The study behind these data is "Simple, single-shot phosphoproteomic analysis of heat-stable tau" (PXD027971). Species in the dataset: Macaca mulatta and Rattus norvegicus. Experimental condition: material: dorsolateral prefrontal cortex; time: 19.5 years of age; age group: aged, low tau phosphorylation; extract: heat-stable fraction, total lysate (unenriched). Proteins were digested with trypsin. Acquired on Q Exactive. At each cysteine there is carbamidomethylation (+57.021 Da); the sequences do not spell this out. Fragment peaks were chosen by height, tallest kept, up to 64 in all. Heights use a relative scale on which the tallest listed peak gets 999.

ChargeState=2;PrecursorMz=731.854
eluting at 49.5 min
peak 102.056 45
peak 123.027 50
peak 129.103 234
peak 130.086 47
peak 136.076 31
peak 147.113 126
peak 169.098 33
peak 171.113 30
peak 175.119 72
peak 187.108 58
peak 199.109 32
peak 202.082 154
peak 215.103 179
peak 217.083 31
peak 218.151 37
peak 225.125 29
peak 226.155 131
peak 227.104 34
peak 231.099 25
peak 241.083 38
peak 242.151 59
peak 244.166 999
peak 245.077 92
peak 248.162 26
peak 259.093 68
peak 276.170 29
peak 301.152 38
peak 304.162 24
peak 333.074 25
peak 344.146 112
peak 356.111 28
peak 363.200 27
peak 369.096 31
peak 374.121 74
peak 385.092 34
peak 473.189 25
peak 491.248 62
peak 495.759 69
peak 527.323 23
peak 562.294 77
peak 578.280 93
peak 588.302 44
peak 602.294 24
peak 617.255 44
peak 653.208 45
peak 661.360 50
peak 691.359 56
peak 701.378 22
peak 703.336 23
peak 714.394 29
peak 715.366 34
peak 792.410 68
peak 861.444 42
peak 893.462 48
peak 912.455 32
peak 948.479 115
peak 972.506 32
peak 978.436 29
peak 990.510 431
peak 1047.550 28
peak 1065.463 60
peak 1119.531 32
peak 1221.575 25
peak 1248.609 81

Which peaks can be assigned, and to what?
mz,ion
147.113,y1
218.151,y2
491.248,y5
578.280,y6
691.359,y7
792.410,y8
893.462,y9
990.510,y10
495.759,y10++
1248.609,y12
215.103,b2
344.146,b3
473.189,b4
129.103,y1-H2O
130.086,y1-NH3
972.506,y10-H2O
187.108,a2
356.111,internal-DEE-H2O
374.121,internal-DEE
102.056,imm E

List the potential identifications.
VDEEPTTLSSGEAK [high, 90%]

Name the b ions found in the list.
b2, b3 and b4.

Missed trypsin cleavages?
There are none.

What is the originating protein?
FAM21/CAPZIP domain-containing protein (LOC719082, F7FAX7, Macaca mulatta), residues 305 to 318; the same sequence is also encoded elsewhere (other genes: 1).